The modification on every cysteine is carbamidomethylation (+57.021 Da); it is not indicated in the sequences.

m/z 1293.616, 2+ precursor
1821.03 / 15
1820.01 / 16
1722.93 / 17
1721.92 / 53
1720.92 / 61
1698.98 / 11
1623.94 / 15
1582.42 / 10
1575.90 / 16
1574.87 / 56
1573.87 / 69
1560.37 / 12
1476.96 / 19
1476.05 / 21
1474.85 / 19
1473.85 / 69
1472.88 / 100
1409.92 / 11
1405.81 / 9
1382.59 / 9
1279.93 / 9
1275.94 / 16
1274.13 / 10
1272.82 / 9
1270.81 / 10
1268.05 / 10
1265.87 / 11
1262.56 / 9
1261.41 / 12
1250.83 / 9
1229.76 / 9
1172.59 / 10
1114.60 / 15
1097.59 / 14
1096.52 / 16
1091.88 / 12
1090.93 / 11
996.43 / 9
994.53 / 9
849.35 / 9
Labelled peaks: 1472.88 [y13], 1573.87 [y14 +T], 1720.92 [y15 +F], 1820.01 [y16 +V], 1114.60 [b9], 1229.76 [y11-NH3], 849.35 [b7-NH3], 996.43 [b8-NH3], 1096.52 [b9-H2O], 1473.85 [y13 M+1], 1574.87 [y14 M+1], 1721.92 [y15 M+1], 1821.03 [y16 M+1]
Sequences that fit:
- YCNEEAVFTPEQVMAMVIVDLK - low, 60%

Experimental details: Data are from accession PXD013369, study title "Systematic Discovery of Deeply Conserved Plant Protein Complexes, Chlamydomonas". Organism(s): Chlamydomonas reinhardtii. Conditions of this sample: run type: fraction series; material: whole cells; fraction: 50. The sample was digested using trypsin. For these spectra the fragmentation method was CID. The fragment scans are low resolution (about ±0.5 m/z).